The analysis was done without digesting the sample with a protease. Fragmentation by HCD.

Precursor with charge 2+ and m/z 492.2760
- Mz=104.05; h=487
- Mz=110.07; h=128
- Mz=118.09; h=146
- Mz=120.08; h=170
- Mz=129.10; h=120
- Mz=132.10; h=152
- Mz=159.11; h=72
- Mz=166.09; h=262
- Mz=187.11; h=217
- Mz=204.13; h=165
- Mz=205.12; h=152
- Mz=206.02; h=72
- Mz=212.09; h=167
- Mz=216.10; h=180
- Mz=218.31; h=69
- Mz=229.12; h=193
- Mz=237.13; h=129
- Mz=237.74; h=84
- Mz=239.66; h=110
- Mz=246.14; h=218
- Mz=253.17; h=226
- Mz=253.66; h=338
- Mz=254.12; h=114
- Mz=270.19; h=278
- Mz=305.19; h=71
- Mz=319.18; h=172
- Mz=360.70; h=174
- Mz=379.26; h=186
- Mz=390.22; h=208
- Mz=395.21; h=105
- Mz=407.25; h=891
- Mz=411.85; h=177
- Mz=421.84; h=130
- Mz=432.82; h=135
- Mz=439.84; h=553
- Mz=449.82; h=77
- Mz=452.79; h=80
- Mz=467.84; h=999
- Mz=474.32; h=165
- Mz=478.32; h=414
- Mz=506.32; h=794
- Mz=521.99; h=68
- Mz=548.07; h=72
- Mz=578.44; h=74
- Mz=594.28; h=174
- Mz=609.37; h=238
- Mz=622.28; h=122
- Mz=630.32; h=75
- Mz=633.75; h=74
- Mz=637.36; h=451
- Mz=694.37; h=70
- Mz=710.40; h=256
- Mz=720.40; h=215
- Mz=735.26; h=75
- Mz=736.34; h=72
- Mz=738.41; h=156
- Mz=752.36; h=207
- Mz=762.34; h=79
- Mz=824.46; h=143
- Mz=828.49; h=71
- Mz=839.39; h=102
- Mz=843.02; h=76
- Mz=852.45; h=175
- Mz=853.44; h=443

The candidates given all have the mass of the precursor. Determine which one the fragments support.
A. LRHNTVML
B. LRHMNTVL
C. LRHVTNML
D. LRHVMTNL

Pick D, LRHVMTNL. Count of matched b and y ions: 4 for A, 4 for B, 6 for C and 10 for D.

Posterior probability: 99%
Explained peaks: 104.05 (imm. M), 110.07 (imm. H), 132.10 (y1), 216.10 (TN internal), 229.12 (y2-NH3), 237.13 (HV internal), 246.14 (y2), 253.17 (b2-NH3), 253.66 (b4++), 270.19 (b2), 319.18 (b5++), 360.70 (b6-H2O++), 379.26 (a3), 390.22 (b3-NH3), 407.25 (b3), 478.32 (a4), 506.32 (b4), 609.37 (a5), 637.36 (b5), 720.40 (b6-H2O), 738.41 (b6), 824.46 (a7), 852.45 (b7), 853.44 (y7-NH3)